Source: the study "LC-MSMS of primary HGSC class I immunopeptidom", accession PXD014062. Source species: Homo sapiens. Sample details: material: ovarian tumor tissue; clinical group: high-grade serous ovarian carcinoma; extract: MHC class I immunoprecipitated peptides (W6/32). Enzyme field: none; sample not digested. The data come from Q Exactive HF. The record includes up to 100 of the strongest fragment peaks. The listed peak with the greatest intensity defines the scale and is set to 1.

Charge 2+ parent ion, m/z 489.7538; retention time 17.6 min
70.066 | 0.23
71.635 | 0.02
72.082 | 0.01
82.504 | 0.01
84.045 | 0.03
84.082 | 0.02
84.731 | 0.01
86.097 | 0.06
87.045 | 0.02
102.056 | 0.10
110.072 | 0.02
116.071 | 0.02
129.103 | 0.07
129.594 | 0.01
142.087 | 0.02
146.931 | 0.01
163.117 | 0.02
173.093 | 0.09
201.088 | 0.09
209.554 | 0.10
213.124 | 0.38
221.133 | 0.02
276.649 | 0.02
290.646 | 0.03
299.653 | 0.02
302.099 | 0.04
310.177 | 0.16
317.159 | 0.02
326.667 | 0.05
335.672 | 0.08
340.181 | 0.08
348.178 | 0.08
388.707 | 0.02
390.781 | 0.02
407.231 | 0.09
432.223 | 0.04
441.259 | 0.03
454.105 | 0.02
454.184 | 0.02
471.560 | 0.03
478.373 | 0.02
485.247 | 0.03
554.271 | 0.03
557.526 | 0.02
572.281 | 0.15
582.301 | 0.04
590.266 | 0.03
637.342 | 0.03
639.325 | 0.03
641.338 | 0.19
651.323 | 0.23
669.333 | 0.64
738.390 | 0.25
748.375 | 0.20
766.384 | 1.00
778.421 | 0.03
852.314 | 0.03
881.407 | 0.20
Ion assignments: 116.07 = y1+ +P, 213.12 = y2+ +P, 310.18 = y3+ +P, 407.23 = y4+ +P, 778.42 = y7+ +QRS, 201.09 = b2+ +AE, 485.25 = b4+ +QR, 572.28 = b5+ +S, 669.33 = b6+ +P, 766.38 = b7+ +P, 432.22 = b8++ +P, 554.27 = b5-H2O+, 651.32 = b6-H2O+, 748.38 = b7-H2O+, 173.09 = a2+, 641.34 = a6+, 738.39 = a7+, 70.07 = Imm-P, 84.05 = Imm-E-H2O, 102.06 = Imm-E
ID: AEQRSPPPP [very strong, 99%]
Modifications: none; Calculated monoisotopic mass: 977.4930 Da; Explained intensity: 74%; Bonds covered: 6 of 8; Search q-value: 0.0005; Source protein: TMF-regulated nuclear protein 1 (TRNP1, Q6NT89); Residues: 18-26; Species: Homo sapiens; Neutral mass: 977.493 Da; Order not fixed by the main ion series: A1-E2, Q3-R4